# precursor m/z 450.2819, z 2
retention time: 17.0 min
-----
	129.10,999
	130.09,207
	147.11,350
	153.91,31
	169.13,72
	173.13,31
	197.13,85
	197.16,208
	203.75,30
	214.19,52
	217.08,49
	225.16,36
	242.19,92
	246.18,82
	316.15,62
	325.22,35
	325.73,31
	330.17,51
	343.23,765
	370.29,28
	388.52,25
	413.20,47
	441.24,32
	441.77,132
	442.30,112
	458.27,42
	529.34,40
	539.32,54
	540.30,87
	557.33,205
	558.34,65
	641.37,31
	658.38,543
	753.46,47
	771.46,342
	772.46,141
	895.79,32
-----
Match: KISEVPVK
Assignment confidence: 99%
PTMs: none
Chemical formula: C41H74N10O12
Calculated mass: 898.5488 Da
Bonds covered: 6 of 7
From protein: Ribosome rescue factor SmrB (smrB, P0A8B2)
Location: 38-45
Fragment ions: 129.10 [y1-H2O], 130.09 [y1-NH3], 147.11 [y1], 169.13 [VP-CO internal], 197.13 [VP internal], 214.19 [a2], 217.08 [SE internal], 225.16 [b2-NH3], 242.19 [b2], 246.18 [y2], 316.15 [SEV internal], 325.22 [y3-H2O], 330.17 [ISE internal], 343.23 [y3], 413.20 [SEVP internal], 441.24 [b4-NH3], 441.77 [precursor-NH3^2], 442.30 [y4], 458.27 [b4], 529.34 [a5], 539.32 [b5-H2O], 540.30 [b5-NH3], 557.33 [b5], 658.38 [y6], 753.46 [b7], 771.46 [y7]

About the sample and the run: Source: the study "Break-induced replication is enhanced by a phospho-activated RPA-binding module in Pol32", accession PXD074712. Organisms in this study: Escherichia coli and Saccharomyces cerevisiae. Conditions of this sample: material: recombinant Trx-Pol32 RBM (aa 248-264) fusion protein expressed in E. coli; treatment: in vitro kinase reaction with TAP-tagged Cdc5. The enzyme used for digestion was trypsin. Tandem mass spectra were obtained on Orbitrap Exploris 480 by means of HCD fragmentation.